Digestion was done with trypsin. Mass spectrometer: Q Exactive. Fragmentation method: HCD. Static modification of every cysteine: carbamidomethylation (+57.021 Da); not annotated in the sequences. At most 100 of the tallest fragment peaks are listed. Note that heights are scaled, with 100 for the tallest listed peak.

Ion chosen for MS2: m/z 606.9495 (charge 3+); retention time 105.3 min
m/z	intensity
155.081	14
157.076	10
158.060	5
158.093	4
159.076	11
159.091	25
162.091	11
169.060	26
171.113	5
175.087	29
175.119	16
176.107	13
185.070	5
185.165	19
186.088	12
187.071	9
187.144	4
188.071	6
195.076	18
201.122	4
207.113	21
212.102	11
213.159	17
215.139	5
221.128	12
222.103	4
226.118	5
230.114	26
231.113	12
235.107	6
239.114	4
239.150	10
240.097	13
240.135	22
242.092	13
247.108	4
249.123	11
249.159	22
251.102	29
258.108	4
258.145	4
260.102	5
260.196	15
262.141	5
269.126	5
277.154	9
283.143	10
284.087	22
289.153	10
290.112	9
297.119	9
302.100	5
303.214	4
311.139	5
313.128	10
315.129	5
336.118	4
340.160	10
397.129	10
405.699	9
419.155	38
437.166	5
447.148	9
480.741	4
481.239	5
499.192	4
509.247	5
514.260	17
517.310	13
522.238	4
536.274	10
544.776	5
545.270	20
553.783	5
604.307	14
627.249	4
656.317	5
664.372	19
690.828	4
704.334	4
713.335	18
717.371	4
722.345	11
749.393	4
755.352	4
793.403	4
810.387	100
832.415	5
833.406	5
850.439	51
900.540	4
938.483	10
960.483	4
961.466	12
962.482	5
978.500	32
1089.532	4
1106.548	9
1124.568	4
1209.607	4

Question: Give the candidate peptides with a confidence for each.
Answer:
#1 EGDYFTQQGEFRVDK (confidence 99%)

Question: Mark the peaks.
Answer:
y7 850.44
y8 978.50
b2-H2O 169.06
b3-H2O 284.09
y9-NH3 2+ 545.27
y5 664.37
y10 2+ 604.31
y4 517.31
y8-NH3 961.47
a2 159.08
b4-H2O 447.15
internal-QGE-H2O 297.12
b2 187.07
y9 1106.55
y8-NH3 2+ 481.24
b3 302.10
y2 262.14
y7-NH3 833.41
internal-QGE 315.13
y9-H2O 2+ 544.78
y9 2+ 553.78
y9-NH3 1089.53
internal-GDY 336.12
y8-H2O 2+ 480.74
y8-H2O 960.48

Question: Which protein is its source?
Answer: Dolichyl-diphosphooligosaccharide--protein glycosyltransferase subunit STT3B (Stt3b, Q3TDQ1), residues 689 to 703.

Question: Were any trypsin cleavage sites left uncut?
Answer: 1, on the C-terminal side of R12.